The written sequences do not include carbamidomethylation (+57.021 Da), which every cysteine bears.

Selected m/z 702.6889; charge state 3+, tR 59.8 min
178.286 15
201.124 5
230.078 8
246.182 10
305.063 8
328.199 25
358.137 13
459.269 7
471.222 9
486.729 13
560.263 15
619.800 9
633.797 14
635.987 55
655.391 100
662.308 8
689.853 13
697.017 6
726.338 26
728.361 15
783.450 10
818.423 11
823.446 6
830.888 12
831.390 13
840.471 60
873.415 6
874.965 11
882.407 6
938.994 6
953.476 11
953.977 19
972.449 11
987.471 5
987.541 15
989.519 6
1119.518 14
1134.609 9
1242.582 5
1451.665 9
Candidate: NDQLKEPM[+15.9949]FFGQPVNVAR
Certainty: confident, 99%
Modified residues: oxidation on M8 | Cleavages seen: 10 of 17 | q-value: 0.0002 | Order not shown by the fragments: N1-D2, K5-E6, P7-M8, P13-V14, N15-R18
Ion assignments: b2 at 230.078, y6(2+) at 328.199, b3 at 358.137, y4 at 459.269, b4 at 471.222, b8(2+) at 486.729, b9(2+) at 560.263, b10(2+) at 633.797, y6 at 655.391, b11(2+) at 662.308, y12(2+) at 689.853, parent-NH3(3+) at 697.017, b12(2+) at 726.338, b6 at 728.361, y7 at 783.450, y14(2+) at 818.423, y8-NH3 at 823.446, y8 at 840.471, y15(2+) at 874.965, y16(2+) at 938.994, b8 at 972.449, y9 at 987.541, b9 at 1119.518, y10 at 1134.609, b12 at 1451.665

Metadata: Sample organism: Escherichia coli. Sample details: fraction: peptide SEC fraction 9. Protease for the digest: trypsin. The instrument was Orbitrap Fusion Lumos, and the fragmentation method was HCD.